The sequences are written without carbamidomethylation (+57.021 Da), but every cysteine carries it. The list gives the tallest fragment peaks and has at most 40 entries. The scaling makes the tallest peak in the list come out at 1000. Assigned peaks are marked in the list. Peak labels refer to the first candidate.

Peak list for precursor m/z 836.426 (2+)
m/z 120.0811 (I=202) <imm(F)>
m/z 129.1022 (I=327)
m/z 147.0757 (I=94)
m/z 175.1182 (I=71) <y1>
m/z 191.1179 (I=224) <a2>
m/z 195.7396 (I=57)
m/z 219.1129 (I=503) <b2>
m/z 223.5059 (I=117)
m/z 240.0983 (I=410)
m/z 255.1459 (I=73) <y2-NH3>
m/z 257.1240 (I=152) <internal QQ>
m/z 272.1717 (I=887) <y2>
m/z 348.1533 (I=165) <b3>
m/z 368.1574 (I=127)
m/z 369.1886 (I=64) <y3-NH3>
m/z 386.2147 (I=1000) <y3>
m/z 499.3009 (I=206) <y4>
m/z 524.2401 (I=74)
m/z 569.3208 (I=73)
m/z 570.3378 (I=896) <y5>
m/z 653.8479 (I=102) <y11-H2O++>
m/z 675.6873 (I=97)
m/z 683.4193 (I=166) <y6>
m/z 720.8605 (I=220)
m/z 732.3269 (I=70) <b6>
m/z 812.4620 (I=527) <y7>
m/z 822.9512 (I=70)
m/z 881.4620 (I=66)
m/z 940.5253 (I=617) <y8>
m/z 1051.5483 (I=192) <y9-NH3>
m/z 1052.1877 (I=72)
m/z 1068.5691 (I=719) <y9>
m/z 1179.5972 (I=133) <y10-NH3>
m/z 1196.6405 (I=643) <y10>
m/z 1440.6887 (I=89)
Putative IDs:
#1 FAEQQQQEIAINPR	confident, 99%
Protein match: Acetoacetyl-CoA thiolase or ketoacyl-CoA thiolase (NVIE_004940, A0A060HD78); Location: 293-306; Organism: Nitrososphaera viennensis; Neutral mass: 1670.837 Da; Order not shown by the fragments: F1-A2

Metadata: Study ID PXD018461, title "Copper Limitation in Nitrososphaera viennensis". The material is from Nitrososphaera viennensis EN76. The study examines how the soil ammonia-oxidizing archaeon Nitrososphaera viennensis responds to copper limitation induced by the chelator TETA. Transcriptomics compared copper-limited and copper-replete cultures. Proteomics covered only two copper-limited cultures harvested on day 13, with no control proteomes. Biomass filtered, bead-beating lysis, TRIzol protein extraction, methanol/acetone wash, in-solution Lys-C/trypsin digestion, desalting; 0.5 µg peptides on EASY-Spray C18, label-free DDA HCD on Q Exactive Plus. Sample conditions: strain: EN76; material: cells; treatment: copper limitation (TETA chelator); time: 13 days; extract: TRIzol protein extract. Digestion was done with trypsin. The data come from Q Exactive Plus. These are deconvoluted peaks, so an ion of higher charge, the precursor included, can appear at its 1+ m/z.